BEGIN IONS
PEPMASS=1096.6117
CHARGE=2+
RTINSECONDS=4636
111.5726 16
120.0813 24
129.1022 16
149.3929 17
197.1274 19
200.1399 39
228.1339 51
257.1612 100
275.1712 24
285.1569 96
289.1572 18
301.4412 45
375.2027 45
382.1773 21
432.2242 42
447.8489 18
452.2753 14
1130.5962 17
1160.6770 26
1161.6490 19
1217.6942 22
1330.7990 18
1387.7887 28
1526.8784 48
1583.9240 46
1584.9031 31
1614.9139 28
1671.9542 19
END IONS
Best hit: NIFFSPVGISM(+57.02)ALSLLAVGAK 35%
Observed mass: 2191.209 Da
Annotated peaks: [(275.1712, "y3"), (1217.6942, "y12"), (1387.7887, "y14"), (1583.9240, "y16"), (228.1339, "b2"), (375.2027, "b3"), (129.1022, "y1-H2O"), (257.1612, "y3-H2O"), (200.1399, "a2"), (382.1773, "int FFS"), (120.0813, "immonium F")]

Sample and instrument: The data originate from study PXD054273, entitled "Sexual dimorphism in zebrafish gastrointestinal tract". Sample source (organism): Danio rerio. The sample: material: gastrointestinal tract. The proteins were cleaved with trypsin. The spectra come from Q Exactive HF, and fragmentation was by HCD.